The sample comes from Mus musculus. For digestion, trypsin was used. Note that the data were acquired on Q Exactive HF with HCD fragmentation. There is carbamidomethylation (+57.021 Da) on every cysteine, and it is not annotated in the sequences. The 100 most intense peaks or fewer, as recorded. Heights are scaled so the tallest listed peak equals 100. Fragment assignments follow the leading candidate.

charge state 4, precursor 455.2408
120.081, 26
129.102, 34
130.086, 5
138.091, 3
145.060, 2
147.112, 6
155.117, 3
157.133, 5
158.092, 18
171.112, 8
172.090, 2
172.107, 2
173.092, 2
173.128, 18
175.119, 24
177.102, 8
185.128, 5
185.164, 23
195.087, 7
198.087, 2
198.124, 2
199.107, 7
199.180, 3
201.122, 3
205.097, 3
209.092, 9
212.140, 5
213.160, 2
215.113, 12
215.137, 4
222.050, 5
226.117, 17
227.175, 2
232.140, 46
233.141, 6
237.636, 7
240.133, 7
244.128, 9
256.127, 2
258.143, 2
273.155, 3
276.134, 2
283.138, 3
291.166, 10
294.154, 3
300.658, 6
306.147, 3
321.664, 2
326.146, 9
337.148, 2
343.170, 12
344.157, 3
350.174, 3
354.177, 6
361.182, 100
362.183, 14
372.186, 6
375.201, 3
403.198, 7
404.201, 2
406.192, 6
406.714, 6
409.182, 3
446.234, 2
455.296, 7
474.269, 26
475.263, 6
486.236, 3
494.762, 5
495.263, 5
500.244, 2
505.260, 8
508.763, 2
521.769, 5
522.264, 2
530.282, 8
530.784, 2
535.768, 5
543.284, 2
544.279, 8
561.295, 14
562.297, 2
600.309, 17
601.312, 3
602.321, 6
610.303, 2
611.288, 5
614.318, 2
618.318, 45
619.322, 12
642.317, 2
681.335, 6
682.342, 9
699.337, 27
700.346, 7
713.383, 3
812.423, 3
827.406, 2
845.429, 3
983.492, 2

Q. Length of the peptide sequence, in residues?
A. Peptide length = 17 residues.

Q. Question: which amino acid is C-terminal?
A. R, arginine.

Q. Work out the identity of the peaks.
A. 175.119 -> y1, 232.140 -> y2, 361.182 -> y3, 474.269 -> y4, 237.636 -> y4²⁺, 561.295 -> y5, 618.318 -> y6, 475.263 -> y9²⁺, 244.128 -> b2, 372.186 -> b3, 486.236 -> b4, 614.318 -> b5, 812.423 -> b7, 406.714 -> b7²⁺, 508.763 -> b9²⁺, 544.279 -> b10²⁺, 158.092 -> y1-NH3, 215.113 -> y2-NH3, 343.170 -> y3-H2O, 344.157 -> y3-NH3, 172.090 -> y3-H2O²⁺, 543.284 -> y5-H2O, 600.309 -> y6-H2O, 300.658 -> y6-H2O²⁺, 713.383 -> y7-H2O, 494.762 -> y10-H2O²⁺, 226.117 -> b2-H2O, 354.177 -> b3-H2O, 500.244 -> b9-NH3²⁺, 535.768 -> b10-NH3²⁺, 145.060 -> int. GS, 157.133 -> int. AL-CO, 171.112 -> int. LG, 173.128 -> int. SI-CO, 177.102 -> int. GF-CO, 185.128 -> int. AL, 199.107 -> int. PT, 201.122 -> int. SI, 205.097 -> int. GF, 240.133 -> int. LGS-H2O, 256.127 -> int. PTG, 258.143 -> int. LGS, 276.134 -> int. GFA, 403.198 -> int. PTGF, 120.081 -> imm F, 233.141 -> y2+i, 362.183 -> y3+i, 404.201 -> int. PTGF+i, 495.263 -> y10-H2O²⁺+i, 562.297 -> y5+i, 601.312 -> y6-H2O+i, 619.322 -> y6+i

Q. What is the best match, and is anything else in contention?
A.
- DKQNKPTGFALGSIEGR (confident, 98%)